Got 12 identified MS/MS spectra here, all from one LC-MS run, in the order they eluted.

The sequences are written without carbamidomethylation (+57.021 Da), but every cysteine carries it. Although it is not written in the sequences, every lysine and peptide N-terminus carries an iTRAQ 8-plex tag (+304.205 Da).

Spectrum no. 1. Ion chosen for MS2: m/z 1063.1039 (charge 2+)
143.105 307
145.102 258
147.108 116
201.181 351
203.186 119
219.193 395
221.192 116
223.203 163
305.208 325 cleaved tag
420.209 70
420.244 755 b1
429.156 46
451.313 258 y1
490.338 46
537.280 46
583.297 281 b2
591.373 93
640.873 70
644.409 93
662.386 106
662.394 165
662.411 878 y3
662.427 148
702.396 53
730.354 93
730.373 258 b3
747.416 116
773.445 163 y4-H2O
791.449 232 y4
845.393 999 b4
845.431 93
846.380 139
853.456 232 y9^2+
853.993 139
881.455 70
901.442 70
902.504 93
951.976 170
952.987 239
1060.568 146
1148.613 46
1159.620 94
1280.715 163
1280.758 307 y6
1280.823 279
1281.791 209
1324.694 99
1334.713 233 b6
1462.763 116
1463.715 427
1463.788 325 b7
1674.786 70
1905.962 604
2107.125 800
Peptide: DYFDGKEPNK
Confidence: very high
Runners-up: n/a
Chemical formula: C75[13C]21H149N22[15N]3O28
Precursor neutral mass: 2124.193 Da

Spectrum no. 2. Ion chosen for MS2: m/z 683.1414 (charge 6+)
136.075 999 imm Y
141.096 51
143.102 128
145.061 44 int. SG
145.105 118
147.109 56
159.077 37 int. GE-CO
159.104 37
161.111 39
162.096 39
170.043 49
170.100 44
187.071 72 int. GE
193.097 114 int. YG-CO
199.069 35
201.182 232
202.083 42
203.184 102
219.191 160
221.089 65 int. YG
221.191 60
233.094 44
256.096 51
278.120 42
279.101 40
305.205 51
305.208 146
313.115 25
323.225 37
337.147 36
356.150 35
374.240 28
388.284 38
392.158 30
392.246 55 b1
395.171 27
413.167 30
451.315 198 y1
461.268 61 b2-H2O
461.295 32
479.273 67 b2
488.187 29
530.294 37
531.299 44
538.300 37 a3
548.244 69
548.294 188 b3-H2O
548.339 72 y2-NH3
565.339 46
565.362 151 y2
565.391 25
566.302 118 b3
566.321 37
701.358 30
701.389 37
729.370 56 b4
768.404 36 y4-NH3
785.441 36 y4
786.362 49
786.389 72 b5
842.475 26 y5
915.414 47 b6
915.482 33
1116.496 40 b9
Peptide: SSSYGESGGYGDQGGYDKPSGGGGYGESGGYNK
Confidence: high
Runners-up: n/a
Chemical formula: C154[13C]21H257N46[15N]3O64
Protein's organism: Arachis hypogaea
Precursor neutral mass: 4092.805 Da

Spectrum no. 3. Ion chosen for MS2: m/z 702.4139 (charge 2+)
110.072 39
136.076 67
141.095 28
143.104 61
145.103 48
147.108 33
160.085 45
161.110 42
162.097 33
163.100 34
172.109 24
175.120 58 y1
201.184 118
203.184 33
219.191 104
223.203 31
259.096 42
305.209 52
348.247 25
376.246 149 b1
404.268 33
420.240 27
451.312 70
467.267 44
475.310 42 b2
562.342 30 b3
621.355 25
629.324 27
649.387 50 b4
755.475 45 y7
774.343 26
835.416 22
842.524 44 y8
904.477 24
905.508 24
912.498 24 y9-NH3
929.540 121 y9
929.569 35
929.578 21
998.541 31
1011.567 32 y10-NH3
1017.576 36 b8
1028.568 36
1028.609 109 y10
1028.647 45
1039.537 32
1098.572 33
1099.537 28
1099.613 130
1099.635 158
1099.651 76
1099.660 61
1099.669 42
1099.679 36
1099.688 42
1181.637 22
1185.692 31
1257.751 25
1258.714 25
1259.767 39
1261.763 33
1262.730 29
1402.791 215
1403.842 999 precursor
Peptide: AVSSPTGILVR
Confidence: very high
Runners-up: n/a
Chemical formula: C55[13C]7H110N17[15N]O18
Precursor neutral mass: 1402.813 Da

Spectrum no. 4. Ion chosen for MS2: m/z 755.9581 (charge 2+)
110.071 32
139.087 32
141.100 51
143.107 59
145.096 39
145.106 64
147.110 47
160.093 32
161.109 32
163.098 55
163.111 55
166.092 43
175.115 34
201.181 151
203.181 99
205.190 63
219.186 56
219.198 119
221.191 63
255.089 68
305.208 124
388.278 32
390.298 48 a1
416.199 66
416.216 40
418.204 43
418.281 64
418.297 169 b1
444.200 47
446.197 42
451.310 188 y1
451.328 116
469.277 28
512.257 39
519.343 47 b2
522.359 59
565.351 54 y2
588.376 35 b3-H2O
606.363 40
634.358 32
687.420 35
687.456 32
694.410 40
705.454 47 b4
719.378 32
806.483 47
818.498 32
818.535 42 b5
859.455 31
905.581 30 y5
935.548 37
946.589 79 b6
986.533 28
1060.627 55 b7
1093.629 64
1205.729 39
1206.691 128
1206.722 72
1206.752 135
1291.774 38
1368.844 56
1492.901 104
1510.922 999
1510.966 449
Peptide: LTSVLQNK
Confidence: very high
Runners-up: n/a
Chemical formula: C53[13C]14H119N17[15N]2O19
Precursor neutral mass: 1509.902 Da

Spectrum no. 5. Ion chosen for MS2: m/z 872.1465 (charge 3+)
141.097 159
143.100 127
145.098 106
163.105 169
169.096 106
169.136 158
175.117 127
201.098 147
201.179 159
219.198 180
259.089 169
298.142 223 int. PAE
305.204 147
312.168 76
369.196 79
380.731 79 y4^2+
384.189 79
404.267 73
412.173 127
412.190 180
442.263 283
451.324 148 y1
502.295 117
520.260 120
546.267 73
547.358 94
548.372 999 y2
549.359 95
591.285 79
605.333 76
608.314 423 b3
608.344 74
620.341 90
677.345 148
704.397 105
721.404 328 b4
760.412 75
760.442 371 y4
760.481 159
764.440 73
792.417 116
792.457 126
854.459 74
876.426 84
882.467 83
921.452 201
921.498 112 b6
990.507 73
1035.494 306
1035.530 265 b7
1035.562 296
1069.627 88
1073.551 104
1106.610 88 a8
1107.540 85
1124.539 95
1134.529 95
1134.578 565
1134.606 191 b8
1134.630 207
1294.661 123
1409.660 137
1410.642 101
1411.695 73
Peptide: STDIAENVPAENPVIPDPK
Confidence: high
Runners-up: n/a
Chemical formula: C101[13C]14H188N28[15N]2O38
Precursor neutral mass: 2613.418 Da

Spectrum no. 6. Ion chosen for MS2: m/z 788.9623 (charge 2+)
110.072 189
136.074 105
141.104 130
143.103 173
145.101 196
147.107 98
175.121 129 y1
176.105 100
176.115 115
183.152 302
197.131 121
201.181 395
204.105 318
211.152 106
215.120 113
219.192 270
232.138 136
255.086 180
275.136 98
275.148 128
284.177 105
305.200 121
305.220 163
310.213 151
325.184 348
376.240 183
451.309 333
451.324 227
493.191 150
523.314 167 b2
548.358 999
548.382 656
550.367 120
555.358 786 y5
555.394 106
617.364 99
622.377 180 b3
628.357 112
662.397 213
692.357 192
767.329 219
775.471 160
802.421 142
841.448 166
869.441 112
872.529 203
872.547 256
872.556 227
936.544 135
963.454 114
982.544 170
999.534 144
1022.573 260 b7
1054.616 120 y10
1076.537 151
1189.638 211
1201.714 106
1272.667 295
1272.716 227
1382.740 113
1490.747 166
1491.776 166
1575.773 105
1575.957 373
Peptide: AFVVVSDPIVAR
Confidence: high
Runners-up: n/a
Chemical formula: C66[13C]7H121N18[15N]O19
Precursor neutral mass: 1575.910 Da

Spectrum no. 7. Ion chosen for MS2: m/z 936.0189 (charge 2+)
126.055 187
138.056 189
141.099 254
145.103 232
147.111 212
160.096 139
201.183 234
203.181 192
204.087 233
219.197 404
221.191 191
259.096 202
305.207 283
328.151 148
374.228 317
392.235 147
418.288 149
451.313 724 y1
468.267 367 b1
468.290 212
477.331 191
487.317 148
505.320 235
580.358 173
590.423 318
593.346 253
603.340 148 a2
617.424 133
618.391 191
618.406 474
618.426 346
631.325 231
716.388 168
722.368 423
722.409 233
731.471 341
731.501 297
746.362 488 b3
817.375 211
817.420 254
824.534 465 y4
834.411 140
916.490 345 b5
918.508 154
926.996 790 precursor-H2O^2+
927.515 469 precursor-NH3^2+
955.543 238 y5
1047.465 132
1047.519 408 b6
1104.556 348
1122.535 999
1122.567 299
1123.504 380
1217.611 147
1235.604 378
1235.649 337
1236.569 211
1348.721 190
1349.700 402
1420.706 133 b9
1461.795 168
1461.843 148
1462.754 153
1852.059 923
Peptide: YYDAVMPYLK
Confidence: very high
Runners-up: n/a
Chemical formula: C75[13C]14H135N17[15N]2O22S
Precursor neutral mass: 1870.023 Da

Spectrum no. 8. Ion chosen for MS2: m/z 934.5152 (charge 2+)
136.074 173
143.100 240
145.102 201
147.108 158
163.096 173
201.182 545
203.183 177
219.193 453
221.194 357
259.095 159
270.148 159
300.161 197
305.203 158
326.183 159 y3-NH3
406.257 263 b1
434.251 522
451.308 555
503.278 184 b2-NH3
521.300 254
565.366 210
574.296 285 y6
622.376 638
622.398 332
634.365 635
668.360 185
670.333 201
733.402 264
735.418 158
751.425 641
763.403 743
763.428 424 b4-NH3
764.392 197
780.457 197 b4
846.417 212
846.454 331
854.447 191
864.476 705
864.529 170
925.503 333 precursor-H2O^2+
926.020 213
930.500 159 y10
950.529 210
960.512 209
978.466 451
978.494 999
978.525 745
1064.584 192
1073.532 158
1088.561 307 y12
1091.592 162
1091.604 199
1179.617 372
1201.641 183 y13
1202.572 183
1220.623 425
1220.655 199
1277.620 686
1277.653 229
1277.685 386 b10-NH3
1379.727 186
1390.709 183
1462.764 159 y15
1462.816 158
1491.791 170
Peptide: TNFLSALSGVGSSPAR
Confidence: high
Runners-up: n/a
Chemical formula: C74[13C]7H134N23[15N]O26
Protein's organism: Arachis hypogaea
Precursor neutral mass: 1867.016 Da

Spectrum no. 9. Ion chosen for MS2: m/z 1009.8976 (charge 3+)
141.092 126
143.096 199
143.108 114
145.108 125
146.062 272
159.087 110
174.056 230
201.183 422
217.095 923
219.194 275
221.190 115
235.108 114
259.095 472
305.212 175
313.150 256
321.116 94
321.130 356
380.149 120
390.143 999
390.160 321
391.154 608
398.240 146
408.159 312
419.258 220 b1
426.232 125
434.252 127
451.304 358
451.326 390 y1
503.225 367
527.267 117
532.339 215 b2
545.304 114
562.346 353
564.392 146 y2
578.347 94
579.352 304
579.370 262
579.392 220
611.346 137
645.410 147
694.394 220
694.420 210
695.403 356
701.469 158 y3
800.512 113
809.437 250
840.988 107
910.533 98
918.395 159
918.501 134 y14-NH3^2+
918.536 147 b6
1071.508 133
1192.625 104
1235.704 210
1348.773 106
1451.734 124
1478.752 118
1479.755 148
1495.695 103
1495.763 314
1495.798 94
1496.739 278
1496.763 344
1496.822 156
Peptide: NLLSADAEGSLSLFDADGFVHLK
Confidence: high
Runners-up: n/a
Chemical formula: C122[13C]14H215N33[15N]2O42
Precursor neutral mass: 3026.671 Da

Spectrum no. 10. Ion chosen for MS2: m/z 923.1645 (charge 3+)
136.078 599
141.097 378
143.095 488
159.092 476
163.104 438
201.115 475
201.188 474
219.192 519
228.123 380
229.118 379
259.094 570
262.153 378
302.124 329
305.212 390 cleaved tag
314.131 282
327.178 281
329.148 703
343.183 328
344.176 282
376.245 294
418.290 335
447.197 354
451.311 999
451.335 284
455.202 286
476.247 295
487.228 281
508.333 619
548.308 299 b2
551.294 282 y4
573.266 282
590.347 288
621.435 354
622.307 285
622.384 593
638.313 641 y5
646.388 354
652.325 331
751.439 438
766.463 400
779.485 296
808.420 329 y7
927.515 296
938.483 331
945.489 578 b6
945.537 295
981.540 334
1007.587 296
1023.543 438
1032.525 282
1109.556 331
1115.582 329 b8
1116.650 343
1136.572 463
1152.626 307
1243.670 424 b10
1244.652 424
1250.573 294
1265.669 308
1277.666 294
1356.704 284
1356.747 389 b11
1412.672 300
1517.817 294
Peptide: QDPTQAVAAGIFQINTAVSTFQR
Confidence: high
Runners-up: n/a
Chemical formula: C115[13C]7H195N34[15N]O38
Precursor neutral mass: 2766.472 Da

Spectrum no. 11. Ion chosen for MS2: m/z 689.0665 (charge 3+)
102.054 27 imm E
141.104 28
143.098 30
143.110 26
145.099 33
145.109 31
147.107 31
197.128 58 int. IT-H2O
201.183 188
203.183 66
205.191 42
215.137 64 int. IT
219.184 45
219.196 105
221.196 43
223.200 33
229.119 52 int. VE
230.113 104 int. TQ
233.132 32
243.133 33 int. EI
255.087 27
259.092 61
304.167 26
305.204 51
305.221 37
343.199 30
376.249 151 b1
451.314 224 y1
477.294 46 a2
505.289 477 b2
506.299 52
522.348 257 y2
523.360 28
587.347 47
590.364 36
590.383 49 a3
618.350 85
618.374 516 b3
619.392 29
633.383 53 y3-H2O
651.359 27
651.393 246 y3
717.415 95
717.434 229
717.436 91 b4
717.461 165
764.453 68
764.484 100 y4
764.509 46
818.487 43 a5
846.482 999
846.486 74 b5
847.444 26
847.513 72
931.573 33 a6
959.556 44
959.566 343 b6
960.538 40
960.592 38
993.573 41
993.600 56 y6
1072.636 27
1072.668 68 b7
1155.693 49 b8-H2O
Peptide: AEIVELITQLEAK
Confidence: very high
Runners-up: n/a
Chemical formula: C79[13C]14H161N21[15N]2O28
Protein's organism: Arachis hypogaea
Precursor neutral mass: 2064.178 Da

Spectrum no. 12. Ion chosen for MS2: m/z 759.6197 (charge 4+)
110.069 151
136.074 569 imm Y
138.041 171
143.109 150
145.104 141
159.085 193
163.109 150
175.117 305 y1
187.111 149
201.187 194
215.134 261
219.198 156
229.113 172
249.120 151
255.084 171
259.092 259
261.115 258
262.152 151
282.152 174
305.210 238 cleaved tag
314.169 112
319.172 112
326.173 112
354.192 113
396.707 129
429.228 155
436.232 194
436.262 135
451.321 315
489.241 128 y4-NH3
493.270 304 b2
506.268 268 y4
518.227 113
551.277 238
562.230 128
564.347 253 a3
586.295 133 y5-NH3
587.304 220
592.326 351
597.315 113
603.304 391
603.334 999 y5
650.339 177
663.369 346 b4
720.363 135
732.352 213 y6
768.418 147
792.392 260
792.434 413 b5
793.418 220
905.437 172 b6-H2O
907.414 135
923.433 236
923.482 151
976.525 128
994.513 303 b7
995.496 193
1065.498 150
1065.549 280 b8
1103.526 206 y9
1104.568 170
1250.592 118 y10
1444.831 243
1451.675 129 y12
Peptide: MGVAEMAAYGTVVNSFEELEPPYAR
Confidence: high
Runners-up: n/a
Chemical formula: C128[13C]7H207N32[15N]O42S2
Precursor neutral mass: 3034.450 Da

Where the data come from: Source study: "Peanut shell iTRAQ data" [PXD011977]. The origin of the sample is Arachis hypogaea. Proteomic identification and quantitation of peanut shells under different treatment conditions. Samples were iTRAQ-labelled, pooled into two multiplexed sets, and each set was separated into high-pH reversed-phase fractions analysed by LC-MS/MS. Recorded for this sample: run type: fraction series; material: shell; extract: high-pH reversed-phase peptide fraction; itraq channels: mixed treatment conditions. Peptides were generated by digestion with trypsin. Run on TripleTOF 5600.